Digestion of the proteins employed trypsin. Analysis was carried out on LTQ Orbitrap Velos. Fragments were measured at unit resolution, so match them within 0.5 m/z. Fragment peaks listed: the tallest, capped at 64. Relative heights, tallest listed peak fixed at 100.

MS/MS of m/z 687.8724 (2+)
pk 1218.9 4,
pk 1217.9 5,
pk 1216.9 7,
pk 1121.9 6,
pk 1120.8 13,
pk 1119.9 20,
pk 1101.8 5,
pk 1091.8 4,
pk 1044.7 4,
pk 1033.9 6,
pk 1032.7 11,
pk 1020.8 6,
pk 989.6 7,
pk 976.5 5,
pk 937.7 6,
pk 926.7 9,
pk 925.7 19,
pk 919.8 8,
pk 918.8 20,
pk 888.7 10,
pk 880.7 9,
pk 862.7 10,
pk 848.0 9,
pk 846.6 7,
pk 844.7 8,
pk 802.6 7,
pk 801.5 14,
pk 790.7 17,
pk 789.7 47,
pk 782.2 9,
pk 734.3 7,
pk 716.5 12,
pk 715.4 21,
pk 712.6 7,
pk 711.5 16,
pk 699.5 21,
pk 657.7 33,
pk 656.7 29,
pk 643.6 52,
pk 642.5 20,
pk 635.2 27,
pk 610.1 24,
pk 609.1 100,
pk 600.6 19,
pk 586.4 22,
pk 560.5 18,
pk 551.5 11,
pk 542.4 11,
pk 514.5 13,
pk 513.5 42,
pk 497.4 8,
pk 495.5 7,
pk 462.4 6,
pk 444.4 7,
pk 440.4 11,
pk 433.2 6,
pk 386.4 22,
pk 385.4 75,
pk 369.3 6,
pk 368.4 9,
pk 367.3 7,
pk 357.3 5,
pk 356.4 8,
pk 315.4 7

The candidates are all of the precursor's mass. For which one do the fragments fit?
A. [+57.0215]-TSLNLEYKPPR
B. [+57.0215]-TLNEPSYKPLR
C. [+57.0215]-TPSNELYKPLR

C, i.e. [+57.0215]-TPSNELYKPLR. The counts of b and y ions that match are 8 for A, 10 for B and 14 for C.

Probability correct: 90%
Interpreted peaks: 315.4 (a(3)), 368.4 (y(3)-NH3), 385.4 (y(3)), 386.4 (y(3) M+1), 440.4 (b(4)-NH3), 495.5 (y(4)-H2O), 513.5 (y(4)), 514.5 (y(4) M+1), 551.5 (y(9)-H2O^2+), 560.5 (y(9)^2+), 586.4 (b(5)), 609.1 (y(10)^2+), 699.5 (b(6)), 789.7 (y(6)), 790.7 (y(6) M+1), 862.7 (b(7)), 1032.7 (y(8)), 1033.9 (y(8) M+1), 1101.8 (y(9)-H2O), 1119.9 (y(9)), 1120.8 (y(9) M+1), 1216.9 (y(10)), 1217.9 (y(10) M+1)